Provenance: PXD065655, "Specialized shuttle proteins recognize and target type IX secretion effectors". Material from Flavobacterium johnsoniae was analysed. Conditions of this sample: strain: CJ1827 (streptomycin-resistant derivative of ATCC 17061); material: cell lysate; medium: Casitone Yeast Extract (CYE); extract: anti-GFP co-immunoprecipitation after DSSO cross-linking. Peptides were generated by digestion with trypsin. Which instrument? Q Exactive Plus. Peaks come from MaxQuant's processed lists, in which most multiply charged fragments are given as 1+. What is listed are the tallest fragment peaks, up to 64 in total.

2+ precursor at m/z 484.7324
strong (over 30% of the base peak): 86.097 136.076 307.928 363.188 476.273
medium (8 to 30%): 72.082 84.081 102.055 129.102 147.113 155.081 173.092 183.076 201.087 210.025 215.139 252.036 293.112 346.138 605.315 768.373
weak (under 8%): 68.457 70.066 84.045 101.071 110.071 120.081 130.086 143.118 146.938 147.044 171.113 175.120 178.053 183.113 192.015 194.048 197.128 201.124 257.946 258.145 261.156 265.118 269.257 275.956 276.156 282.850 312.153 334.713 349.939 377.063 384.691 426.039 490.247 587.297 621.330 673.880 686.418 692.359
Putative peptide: EAYEISEK
Conf.: 99%
Modifications: none
Mass error: +0.4 ppm
Cleavages seen: 6 of 7
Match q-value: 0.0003
Source protein: Protein translocase subunit SecA (secA, A0A1M5JL05)
Protein positions: 96-103
Organism: Flavobacterium johnsoniae
Observed mass: 967.450 Da
Assigned peaks:
84.045: E-H2O immonium
84.081: K-NH3 immonium
86.097: L/I immonium
102.055: a1
129.102: y1-H2O
130.086: y1-NH3
136.076: Y immonium
147.113: y1
173.092: a2
183.076: b2-H2O
183.113: internal IS-H2O
201.087: b2
201.124: internal IS
258.145: y2-H2O
265.118: internal YE-CO
276.156: y2
293.112: internal YE
346.138: b3-H2O
363.188: y3
384.691: y6(2+)
476.273: y4
587.297: y5-H2O
605.315: y5
768.373: y6